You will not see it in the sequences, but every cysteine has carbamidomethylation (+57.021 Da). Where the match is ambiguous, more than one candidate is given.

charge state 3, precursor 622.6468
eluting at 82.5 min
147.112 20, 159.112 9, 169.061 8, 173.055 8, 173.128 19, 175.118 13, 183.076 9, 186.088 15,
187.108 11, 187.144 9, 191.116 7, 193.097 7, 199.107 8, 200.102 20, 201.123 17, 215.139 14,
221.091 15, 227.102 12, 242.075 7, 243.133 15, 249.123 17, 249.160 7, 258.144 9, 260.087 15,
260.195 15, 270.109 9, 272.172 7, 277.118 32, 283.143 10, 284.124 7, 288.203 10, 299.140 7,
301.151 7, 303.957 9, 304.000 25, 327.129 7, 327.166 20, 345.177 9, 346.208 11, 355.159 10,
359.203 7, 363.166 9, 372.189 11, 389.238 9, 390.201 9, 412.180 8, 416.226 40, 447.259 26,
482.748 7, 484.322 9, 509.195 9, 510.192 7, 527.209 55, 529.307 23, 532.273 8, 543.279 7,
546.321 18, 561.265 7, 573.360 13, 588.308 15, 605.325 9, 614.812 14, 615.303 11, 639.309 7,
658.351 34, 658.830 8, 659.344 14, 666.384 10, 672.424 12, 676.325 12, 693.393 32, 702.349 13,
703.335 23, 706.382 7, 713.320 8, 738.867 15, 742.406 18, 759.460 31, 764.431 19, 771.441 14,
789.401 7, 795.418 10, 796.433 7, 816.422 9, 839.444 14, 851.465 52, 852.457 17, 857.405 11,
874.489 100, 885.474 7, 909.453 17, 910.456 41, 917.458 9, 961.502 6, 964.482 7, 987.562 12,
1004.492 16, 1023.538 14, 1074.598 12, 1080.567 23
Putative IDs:
1. EFLPEGQDVSAFVTAQK - very high
PTMs: none | Precursor error: -1.1 ppm | Bond coverage: 9 of 16 | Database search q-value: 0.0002 | Source protein: Eukaryotic translation initiation factor 4 gamma 1 (EIF4G1, F1MX04) | Location: 1412-1428 | Taxon: Bos taurus | Neutral mass: 1864.919 Da | Order not fixed by the main ion series: E1-F2, P4-V9, A15-Q16
Fragment matches: int PEGQD = 527.209 | y(8) = 851.465 | y(6) = 693.393 | b(2) = 277.118 | y(4) = 447.259 | y(5)-NH3 = 529.307 | y(1) = 147.112 | y(7) = 764.431 | y(5) = 546.321 | a(2) = 249.123 | y(11)-H2O^2 = 588.308 | y(14)^2 = 738.867 | b(3)-H2O = 372.189 | y(3) = 346.208 | y(15)^2 = 795.418 | b(3) = 390.201 | y(2)-NH3 = 258.144 | int PEGQ = 412.180 | int TAQ = 301.151 | int PEG = 284.124

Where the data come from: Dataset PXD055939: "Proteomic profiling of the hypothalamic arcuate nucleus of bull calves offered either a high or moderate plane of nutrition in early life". This sample is of Bos taurus origin. The study asks how a high versus moderate plane of nutrition from 2 to 12 weeks of age affects the proteome of the hypothalamic arcuate nucleus in dairy bull calves, in the context of earlier reproductive development. Arcuate nucleus tissue was collected at 12 weeks of age from calves in both diet groups and analysed by label-free proteomics, alongside miRNA and mRNA sequencing. Experimental condition: material: hypothalamic arcuate nucleus. Digestion of the proteins employed trypsin. MS/MS on Q Exactive HF, fragmentation by HCD.